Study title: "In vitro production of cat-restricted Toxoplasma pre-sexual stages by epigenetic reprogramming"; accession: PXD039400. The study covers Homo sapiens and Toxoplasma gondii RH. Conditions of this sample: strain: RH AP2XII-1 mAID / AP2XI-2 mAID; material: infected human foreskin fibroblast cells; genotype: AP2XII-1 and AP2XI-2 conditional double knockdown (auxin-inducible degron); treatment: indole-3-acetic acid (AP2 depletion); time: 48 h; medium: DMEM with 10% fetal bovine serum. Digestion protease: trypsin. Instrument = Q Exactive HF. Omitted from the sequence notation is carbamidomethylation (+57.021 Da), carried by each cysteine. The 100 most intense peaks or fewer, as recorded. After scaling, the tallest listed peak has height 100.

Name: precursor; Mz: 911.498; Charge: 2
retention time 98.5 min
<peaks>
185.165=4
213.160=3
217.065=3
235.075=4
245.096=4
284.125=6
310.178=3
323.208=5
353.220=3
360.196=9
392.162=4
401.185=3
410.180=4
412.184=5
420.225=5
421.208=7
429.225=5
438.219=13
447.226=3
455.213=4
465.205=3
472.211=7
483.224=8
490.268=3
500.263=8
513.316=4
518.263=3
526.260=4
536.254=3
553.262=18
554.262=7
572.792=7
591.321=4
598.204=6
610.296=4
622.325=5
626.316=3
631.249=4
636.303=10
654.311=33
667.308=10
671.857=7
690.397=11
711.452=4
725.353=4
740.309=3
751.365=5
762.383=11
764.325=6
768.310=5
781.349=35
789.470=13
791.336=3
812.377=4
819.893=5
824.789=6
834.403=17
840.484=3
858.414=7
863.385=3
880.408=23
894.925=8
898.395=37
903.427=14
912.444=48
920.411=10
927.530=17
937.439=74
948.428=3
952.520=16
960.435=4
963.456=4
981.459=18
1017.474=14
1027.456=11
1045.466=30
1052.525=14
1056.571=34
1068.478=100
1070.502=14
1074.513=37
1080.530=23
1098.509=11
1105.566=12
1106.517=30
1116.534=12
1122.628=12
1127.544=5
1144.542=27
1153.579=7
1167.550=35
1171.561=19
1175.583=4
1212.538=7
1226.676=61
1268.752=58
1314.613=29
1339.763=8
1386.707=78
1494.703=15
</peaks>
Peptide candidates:
- PADQAAPALTHAVVYVAK, probability 15%
- GGRDPGGRPSRPSTLRR, probability 10%
The evidence is split between these peptides.
Neutral mass: 1820.981 Da
Annotation (first sequence): 1268.752 (y12), 1339.763 (y13), 284.125 (b3), 412.184 (b4), 483.224 (b5), 572.792 (b12 2+), 622.325 (b13 2+), 671.857 (b14 2+), 465.205 (b5-H2O), 536.254 (b6-H2O), 1127.544 (b12-NH3)